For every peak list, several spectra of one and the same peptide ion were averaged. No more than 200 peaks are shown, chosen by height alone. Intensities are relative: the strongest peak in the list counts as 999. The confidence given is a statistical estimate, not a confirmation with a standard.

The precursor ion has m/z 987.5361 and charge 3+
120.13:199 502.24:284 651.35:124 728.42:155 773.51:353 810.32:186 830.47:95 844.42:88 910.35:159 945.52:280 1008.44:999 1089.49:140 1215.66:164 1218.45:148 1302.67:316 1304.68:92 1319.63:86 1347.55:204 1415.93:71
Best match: SVDELHEVVPNVVGAISSAITDLINLGAK
Confidence: 0.90
Lower-ranked matches: none
Mods: none; Formula: C130H218N34O44; Calculated monoisotopic mass: 2959.5866 Da; Bond coverage: 8 of 28; Order taken from the database: S1-E4, L5-E7, P10-A15, S18-D22, N25-K29
Fragment assignments: 502.24 (y5), 728.42 (y7), 773.51 (b15++), 810.32 (b7), 844.42 (y25+++), 1008.44 (b9), 1215.66 (y12), 1302.67 (y13), 1415.93 (y14)

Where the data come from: The sample originates from Zea mays. The spectra were recorded with HCD fragmentation. Fragments were measured at unit resolution, so match them within 0.5 m/z.